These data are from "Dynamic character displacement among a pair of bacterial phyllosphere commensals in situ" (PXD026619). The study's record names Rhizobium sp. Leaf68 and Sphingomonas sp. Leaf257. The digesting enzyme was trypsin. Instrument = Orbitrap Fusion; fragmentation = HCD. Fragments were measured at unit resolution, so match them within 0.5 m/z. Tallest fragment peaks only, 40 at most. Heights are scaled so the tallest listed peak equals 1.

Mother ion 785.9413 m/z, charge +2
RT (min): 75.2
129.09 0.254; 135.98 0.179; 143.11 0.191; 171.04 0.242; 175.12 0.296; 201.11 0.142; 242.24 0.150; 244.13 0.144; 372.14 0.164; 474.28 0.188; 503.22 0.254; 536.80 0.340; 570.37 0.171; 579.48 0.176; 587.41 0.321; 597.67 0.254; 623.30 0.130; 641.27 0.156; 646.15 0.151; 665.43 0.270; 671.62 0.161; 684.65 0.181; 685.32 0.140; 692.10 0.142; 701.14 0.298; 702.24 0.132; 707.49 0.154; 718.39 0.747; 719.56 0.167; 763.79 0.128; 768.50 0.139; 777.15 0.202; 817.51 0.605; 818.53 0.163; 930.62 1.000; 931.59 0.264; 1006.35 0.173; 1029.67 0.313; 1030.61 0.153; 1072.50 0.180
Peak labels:
175.12: y1 +R
474.28: y4 +NGK
587.41: y5 +L
718.39: y6 +M
817.51: y7 +V
930.62: y8 +L
1029.67: y9 +V
579.48: y10^2 +Q
665.43: y12^2 +GD
701.14: y13^2 +A
171.04: b2 +GL
242.24: b3 +A
641.27: b7
570.37: y5-NH3
692.10: y13-H2O^2
623.30: b7-H2O
143.11: a2
777.15: prec-H2O^2
719.56: y6+i
818.53: y7+i
931.59: y8+i
1030.61: y9+i
Suggested sequence: GLAGDQVLVMLNGKR
Reliability: 99%
Modified residues: none | Theoretical neutral mass: 1569.8661 Da | Share of listed intensity explained: 66% | Backbone bonds with an ion: 10 of 14 | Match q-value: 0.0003 | Precursor neutral mass: 1569.868 Da | Residues whose order the peaks leave open: G1-L2, G4-D5, N12-K14